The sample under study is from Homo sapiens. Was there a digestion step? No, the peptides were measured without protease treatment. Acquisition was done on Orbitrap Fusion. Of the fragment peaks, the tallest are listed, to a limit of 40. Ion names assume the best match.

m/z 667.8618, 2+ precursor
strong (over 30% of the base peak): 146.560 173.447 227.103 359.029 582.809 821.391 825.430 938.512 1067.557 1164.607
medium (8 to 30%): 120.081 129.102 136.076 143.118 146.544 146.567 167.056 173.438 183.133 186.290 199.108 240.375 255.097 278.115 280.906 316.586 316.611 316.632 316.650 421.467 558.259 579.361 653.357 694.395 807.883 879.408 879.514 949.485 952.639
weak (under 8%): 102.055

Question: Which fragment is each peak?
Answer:
- 579.361: y4
- 694.395: y5
- 825.430: y6
- 938.512: y7
- 1067.557: y8
- 1164.607: y9
- 582.809: y9++
- 129.102: y1-H2O
- 143.118: a2
- 199.108: int PE-CO
- 227.103: int PE
- 102.055: immonium E
- 136.076: immonium Y

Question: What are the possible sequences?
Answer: AVPEIMDRIYK
Match confidence: 99%
Runners-up: none in contention

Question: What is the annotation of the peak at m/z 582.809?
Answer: That peak, m/z 582.809, is y9++: the last 9 residues (PEIMDRIYK), charge 2+.